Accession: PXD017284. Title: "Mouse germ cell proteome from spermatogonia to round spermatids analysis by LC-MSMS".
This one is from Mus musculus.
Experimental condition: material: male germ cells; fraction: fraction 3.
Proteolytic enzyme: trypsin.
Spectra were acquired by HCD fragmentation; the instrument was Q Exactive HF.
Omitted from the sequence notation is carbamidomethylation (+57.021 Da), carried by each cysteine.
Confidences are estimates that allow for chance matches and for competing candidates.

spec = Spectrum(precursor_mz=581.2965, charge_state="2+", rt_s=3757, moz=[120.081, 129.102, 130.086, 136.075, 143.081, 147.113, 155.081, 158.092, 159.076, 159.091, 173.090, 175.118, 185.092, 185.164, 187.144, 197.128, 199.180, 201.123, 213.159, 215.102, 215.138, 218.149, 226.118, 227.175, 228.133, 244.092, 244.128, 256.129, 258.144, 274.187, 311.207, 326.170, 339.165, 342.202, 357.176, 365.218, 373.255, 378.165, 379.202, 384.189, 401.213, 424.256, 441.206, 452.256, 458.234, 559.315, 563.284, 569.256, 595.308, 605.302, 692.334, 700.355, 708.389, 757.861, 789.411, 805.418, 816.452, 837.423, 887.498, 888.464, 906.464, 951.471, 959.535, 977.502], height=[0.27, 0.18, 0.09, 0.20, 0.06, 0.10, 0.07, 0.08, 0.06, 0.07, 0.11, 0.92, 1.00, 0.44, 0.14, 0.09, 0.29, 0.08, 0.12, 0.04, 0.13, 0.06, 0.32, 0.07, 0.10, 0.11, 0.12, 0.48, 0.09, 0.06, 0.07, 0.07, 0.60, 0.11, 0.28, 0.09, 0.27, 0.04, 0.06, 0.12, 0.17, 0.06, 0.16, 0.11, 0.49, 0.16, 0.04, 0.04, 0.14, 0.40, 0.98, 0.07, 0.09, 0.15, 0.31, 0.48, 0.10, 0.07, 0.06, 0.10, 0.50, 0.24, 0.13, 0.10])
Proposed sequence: [Acetyl]-AAATLSFGPER
Confidence: confident
Chemical formula: C51H80N14O17 | Theoretical neutral mass: 1160.5826 Da | Precursor mass error: -3.6 ppm | Protein match: Nischarin (Nisch, Q80TM9) | Residues: 2-12 | Protein's organism: Mus musculus | Order not fixed by the main ion series: A1-A2, P9-E10
Peaks accounted for: 120.081 [Imm-F]; 143.081 [int. AA]; 155.081 [int. GP]; 158.092 [y1-NH3+]; 173.090 [int. AT]; 175.118 [y1+]; 185.092 [b2+]; 187.144 [int. TL-CO]; 197.128 [int. TL-H2O]; 201.123 [int. LS]; 215.138 [int. TL]; 226.118 [int. AAT-H2O]; 228.133 [a3+]; 244.128 [int. AAT]; 256.129 [b3+]; 339.165 [b4-H2O+]; 357.176 [b4+]; 384.189 [y3-NH3+]; 401.213 [y3+]; 441.206 [y4-NH3+]; 458.234 [y4+]; 605.302 [y5+]; 692.334 [y6+]; 805.418 [y7+]; 906.464 [y8+]; 977.502 [y9+]